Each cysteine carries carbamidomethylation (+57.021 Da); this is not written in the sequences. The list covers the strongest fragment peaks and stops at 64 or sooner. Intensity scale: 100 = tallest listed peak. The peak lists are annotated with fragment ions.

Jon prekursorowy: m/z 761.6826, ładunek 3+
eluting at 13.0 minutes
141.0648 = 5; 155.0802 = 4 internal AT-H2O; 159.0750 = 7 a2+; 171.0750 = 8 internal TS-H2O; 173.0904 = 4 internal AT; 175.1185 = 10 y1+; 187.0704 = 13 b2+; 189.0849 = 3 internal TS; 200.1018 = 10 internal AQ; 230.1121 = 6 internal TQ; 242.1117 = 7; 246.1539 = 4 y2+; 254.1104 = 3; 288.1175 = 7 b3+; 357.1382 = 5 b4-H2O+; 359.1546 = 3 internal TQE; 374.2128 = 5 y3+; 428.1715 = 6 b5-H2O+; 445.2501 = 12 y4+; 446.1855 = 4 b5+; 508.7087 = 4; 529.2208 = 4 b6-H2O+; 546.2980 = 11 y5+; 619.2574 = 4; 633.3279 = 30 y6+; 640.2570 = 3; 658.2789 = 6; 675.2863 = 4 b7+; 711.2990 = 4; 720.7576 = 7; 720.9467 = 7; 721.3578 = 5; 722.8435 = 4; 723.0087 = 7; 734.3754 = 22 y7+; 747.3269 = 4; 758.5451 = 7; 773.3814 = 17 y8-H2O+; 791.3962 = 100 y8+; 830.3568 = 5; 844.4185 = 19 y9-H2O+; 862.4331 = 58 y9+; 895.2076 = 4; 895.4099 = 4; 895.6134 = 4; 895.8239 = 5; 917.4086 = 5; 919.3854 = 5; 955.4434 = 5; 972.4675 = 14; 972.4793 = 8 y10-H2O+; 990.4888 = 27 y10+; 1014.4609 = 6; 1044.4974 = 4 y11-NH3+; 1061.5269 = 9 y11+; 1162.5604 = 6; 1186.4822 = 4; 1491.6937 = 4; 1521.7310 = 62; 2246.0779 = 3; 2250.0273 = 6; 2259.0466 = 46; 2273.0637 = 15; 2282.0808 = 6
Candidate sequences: {"GETSATQEETSTAQAGTSTAQAR": "99%"}
Explained intensity: 60%
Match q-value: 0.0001

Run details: Organism of origin: Mus musculus. Conditions of this sample: extract: FFPE tissue, SDS lysis, FASP trypsin digestion. Cleaved with trypsin. The mass spectrometer was Orbitrap Exploris 480.